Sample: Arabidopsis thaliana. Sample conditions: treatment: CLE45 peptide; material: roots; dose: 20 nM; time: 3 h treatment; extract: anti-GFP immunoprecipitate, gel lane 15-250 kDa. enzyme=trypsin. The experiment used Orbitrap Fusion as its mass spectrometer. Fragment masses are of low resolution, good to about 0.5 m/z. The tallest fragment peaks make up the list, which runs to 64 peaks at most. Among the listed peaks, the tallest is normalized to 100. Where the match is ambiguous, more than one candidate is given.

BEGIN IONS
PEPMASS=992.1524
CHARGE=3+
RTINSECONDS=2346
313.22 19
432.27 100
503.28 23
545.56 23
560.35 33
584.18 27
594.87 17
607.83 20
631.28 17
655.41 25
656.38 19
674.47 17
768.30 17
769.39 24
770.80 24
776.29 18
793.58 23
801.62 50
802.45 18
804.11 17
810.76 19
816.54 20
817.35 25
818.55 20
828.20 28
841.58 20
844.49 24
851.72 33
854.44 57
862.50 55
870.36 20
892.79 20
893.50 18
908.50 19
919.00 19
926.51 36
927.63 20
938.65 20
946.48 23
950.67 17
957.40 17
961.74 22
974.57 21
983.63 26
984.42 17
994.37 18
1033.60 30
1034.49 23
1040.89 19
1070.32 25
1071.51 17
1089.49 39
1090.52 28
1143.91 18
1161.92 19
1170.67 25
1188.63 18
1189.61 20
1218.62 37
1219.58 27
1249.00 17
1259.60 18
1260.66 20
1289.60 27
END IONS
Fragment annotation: {"y4": 432.27, "y5": 503.28, "y6": 560.35, "y9": 817.35, "y10": 946.48, "y11": 1033.60, "y13": 1218.62, "y14": 1289.60, "y17++": 801.62, "b5": 584.18, "b9": 926.51, "b10": 1089.49, "b11": 1188.63, "b12": 1259.60, "b9-H2O": 908.50, "b11-H2O": 1170.67, "b6 or y7-H2O": 655.41, "b9 M+1": 927.63, "y11 M+1": 1034.49, "b10 M+1": 1090.52, "y13 M+1": 1219.58}
Hits:
1) TPEQQATLGYVANPSQAGQSEGSLGAPSTK (99%)
Modified residues: none | Elemental formula: C125H200N36O48 | Monoisotopic mass: 2973.4316 Da | Mass error: +1.3 ppm | Order not shown by the fragments: T1-Q5, A6-G9, P14-Q16, G18-Q19, G22-L24, P27-K30